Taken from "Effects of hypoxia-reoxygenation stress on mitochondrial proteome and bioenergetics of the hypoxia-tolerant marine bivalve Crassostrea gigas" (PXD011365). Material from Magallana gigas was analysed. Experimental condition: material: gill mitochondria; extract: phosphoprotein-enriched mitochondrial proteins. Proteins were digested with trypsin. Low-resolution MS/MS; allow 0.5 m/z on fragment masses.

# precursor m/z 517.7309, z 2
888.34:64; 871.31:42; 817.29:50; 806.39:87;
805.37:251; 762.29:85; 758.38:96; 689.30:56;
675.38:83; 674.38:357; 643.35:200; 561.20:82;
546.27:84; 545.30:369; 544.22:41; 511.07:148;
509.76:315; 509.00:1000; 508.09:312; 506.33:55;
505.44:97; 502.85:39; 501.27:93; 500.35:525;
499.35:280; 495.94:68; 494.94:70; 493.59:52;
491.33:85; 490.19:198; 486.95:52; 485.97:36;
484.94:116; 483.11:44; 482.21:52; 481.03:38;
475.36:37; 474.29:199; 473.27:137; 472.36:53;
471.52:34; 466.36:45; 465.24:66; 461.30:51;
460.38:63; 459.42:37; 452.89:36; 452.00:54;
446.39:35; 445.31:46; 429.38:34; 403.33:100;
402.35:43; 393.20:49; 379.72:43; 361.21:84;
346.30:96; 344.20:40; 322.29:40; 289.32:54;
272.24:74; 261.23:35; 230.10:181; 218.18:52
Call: DNMEAQQAK (secure)
Molecular formula: C40H67N13O17S | Error: -2.5 ppm | Matched intensity: 49% | Backbone bonds with an ion: 7 of 8 | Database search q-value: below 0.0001
Fragment matches: 218.18 is y2, 230.10 is b2, 344.20 is b3-NH3, 346.30 is y3, 361.21 is b3, 403.33 is y7^2, 474.29 is y4, 475.36 is y4 13C, 490.19 is b4, 491.33 is b4 13C, 509.00 is parent-H2O^2, 544.22 is b5-NH3, 545.30 is y5, 546.27 is y5 13C, 561.20 is b5, 674.38 is y6, 675.38 is y6 13C, 689.30 is b6, 805.37 is y7, 806.39 is y7 13C, 817.29 is b7, 871.31 is b8-NH3, 888.34 is b8